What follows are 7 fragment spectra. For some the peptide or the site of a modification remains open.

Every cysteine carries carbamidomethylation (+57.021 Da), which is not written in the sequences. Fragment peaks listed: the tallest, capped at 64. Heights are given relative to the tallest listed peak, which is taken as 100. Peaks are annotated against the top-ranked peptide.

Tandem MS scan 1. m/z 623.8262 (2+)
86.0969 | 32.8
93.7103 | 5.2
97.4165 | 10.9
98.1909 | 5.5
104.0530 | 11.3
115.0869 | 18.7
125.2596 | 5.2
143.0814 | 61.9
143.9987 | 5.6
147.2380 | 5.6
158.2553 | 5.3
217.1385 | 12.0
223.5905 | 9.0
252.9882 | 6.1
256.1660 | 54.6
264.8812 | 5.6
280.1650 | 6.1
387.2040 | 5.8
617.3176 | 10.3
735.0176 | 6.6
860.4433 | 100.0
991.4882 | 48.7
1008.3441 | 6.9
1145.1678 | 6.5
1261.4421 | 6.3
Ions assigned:
| m/z | ion |
|---|---|
| 860.4433 | y8 |
| 143.0814 | b1 |
| 256.1660 | b2 |
| 991.4882 | y9 |
| 86.0969 | imm L/I |
| 115.0869 | a1 |
| 104.0530 | imm M |
| 617.3176 | y5 |
| 387.2040 | b3 |
Peptide matches: {"[Carbamyl]-VLMGSVEEALR": "35%", "other": "65%"}

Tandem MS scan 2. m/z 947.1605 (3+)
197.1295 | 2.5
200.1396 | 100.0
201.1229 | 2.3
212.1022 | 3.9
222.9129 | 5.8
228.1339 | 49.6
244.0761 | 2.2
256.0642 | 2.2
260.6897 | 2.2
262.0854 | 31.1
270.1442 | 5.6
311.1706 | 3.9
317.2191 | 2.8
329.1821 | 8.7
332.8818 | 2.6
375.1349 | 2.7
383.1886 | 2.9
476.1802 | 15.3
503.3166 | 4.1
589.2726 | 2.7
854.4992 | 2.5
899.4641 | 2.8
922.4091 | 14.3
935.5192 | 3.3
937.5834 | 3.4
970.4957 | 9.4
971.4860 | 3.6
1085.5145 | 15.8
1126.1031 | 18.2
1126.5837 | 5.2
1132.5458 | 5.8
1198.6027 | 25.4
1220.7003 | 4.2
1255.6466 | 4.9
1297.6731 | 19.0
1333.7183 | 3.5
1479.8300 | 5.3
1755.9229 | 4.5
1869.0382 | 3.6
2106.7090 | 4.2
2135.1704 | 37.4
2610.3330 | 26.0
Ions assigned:
| m/z | ion |
|---|---|
| 200.1396 | a2 |
| 228.1339 | b2 |
| 2135.1704 | y21 |
| 262.0854 | int. TC |
| 2610.3330 | y25 |
| 1198.6027 | y12 |
| 1297.6731 | y13 |
| 1085.5145 | y11 |
| 476.1802 | int. TCVD |
| 970.4957 | y10 |
| 329.1821 | b3 |
| 503.3166 | y5 |
| 311.1706 | b3-H2O |
| 317.2191 | y3 |
| 899.4641 | y9 |
| 375.1349 | int. CVD |
| 197.1295 | int. PV |
| 244.0761 | int. TC-H2O |
Peptide matches: {"NITCVDPVALESKLVIDASGHDSVAVK isolated at M+2": "90%"}

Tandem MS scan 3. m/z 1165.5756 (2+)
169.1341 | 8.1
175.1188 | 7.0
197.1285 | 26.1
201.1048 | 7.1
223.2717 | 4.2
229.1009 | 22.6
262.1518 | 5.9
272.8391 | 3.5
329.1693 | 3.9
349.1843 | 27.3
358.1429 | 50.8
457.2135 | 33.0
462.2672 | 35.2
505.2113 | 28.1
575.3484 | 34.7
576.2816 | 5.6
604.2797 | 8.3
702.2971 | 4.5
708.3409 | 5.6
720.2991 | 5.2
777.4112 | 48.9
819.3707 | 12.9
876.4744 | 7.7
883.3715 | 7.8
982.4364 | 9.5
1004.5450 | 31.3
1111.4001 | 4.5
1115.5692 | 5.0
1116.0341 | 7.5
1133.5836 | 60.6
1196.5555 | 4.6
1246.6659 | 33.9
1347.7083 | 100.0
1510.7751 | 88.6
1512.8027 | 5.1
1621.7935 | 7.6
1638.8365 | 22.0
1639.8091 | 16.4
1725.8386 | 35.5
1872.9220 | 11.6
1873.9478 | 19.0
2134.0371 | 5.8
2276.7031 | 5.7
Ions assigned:
| m/z | ion |
|---|---|
| 1347.7083 | y12 |
| 1510.7751 | y13 |
| 1133.5836 | y10 |
| 358.1429 | int. PME |
| 777.4112 | y7 |
| 1725.8386 | y15 |
| 462.2672 | y4 |
| 575.3484 | y5 |
| 1246.6659 | y11 |
| 457.2135 | b4 |
| 1004.5450 | y9 |
| 505.2113 | int. PMEF |
| 349.1843 | y3 |
| 197.1285 | b2 |
| 229.1009 | int. PM |
| 1638.8365 | y14 |
| 819.3707 | b7 |
| 1872.9220 | y16 |
| 982.4364 | b8 |
| 604.2797 | b5 |
| 169.1341 | a2 |
| 876.4744 | y8 |
| 1621.7935 | y14-NH3 |
| 201.1048 | int. PM-CO |
| 175.1188 | y1 |
| 262.1518 | y2 |
| 576.2816 | a5 |
| 720.2991 | int. PMEFSQ |
| 1115.5692 | y10-H2O |
| 1196.5555 | b10 |
Peptide matches: {"VPMEFSQYTLEQVSDILSSR isolated at M+1": "99%"}

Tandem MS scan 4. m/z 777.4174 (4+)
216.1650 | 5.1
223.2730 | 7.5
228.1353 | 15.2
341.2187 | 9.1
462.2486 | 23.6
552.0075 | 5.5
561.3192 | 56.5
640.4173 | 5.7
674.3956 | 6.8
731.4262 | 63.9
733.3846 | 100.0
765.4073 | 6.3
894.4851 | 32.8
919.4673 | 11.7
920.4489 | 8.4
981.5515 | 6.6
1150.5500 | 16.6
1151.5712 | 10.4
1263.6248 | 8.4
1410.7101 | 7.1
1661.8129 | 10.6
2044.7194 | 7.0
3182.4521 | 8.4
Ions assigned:
| m/z | ion |
|---|---|
| 731.4262 | y7 |
| 561.3192 | y5 |
| 894.4851 | y8 |
| 462.2486 | y4 |
| 228.1353 | b2 |
| 341.2187 | b3 |
| 674.3956 | y6 |
Peptide matches: {"QVIVFTIDTSVLNHFGETPLYGIVGMVR isolated at M+1": "90%"}

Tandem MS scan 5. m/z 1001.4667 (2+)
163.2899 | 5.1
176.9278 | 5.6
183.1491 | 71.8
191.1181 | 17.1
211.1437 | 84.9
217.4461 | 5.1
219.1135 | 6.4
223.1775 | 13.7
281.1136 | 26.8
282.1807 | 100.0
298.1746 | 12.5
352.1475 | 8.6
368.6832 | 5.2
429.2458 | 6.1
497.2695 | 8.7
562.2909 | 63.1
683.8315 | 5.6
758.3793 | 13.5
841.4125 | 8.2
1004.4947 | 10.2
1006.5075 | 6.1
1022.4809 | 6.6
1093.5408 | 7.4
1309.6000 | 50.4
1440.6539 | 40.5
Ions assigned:
| m/z | ion |
|---|---|
| 282.1807 | int. PLA |
| 211.1437 | int. PL |
| 183.1491 | int. PL-CO |
| 562.2909 | y5 |
| 1309.6000 | b13 |
| 1440.6539 | b14 |
| 281.1136 | y2 |
| 191.1181 | int. AF-CO |
| 758.3793 | b8 |
| 298.1746 | b3 |
| 1004.4947 | b10-H2O |
| 497.2695 | b5 |
| 352.1475 | y3 |
| 841.4125 | b9-H2O |
| 1093.5408 | b11 |
| 1022.4809 | b10 |
| 219.1135 | int. AF |
| 429.2458 | int. PLAF |
Peptide matches: {"SPLAQGGFTYATDMPLAFD": "99%"}

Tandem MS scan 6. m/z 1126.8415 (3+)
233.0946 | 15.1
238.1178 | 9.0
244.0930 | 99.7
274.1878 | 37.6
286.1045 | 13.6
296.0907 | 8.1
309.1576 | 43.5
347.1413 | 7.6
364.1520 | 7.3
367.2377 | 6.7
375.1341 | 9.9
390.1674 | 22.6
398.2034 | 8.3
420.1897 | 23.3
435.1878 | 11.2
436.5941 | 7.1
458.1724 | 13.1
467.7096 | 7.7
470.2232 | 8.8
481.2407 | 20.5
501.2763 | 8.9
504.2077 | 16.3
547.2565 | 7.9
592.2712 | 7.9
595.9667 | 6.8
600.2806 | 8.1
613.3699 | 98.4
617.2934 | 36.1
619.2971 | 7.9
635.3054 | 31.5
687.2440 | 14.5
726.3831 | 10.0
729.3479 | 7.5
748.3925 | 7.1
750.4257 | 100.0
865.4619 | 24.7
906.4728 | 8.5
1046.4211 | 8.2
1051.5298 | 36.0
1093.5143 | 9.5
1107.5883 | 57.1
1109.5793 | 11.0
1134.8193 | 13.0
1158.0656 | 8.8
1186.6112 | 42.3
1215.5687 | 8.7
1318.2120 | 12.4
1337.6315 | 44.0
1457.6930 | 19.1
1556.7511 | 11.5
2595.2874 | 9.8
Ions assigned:
| m/z | ion |
|---|---|
| 750.4257 | y6 |
| 244.0930 | b2 |
| 613.3699 | y5 |
| 1337.6315 | y21^2+ |
| 274.1878 | y2 |
| 1051.5298 | y8 |
| 865.4619 | y7 |
| 390.1674 | int. PEY |
| 1457.6930 | y11 |
| 504.2077 | int. NPEY |
| 233.0946 | int. MT |
| 687.2440 | b6-NH3 |
| 458.1724 | b4-H2O |
| 1556.7511 | y12 |
| 435.1878 | int. N[Deamidated]GYV |
| 375.1341 | b3 |
| 1093.5143 | y17^2+ |
| 1215.5687 | y19-H2O^2+ |
| 347.1413 | a3 |
| 729.3479 | y11^2+ |
Peptide matches: {"DQMTNNPEYVFFN[Deamidated]GYVDQYWDHPLEVR isolated at M+1": "65%", "DQMTNNPEYVFFNGYVDQYWDHPLEVR isolated at M+2": "25%"}

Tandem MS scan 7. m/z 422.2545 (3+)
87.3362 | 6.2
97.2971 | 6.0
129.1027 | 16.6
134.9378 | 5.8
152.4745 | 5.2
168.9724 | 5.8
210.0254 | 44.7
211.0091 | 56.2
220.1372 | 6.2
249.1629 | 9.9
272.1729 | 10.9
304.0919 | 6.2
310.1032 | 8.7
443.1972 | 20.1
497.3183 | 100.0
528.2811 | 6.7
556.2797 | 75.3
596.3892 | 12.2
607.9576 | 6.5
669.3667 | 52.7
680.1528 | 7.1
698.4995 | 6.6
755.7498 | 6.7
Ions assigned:
| m/z | ion |
|---|---|
| 497.3183 | y4 |
| 556.2797 | b4 |
| 669.3667 | b5 |
| 443.1972 | b3 |
| 596.3892 | y5 |
| 272.1729 | y2 |
| 249.1629 | y4^2+ |
Peptide matches: {"[Carbamyl]-RENILVPKPR": "75%", "other": "25%"}

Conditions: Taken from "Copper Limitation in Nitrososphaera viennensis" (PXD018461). Species sampled: Nitrososphaera viennensis EN76. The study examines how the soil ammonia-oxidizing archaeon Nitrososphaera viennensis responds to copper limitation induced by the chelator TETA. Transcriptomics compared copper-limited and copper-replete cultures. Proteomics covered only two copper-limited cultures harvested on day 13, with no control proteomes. The protein sample was treated with trypsin for digestion. Mass spectrometer: Q Exactive Plus. Charge deconvolution was applied to those fragments whose charge was readable.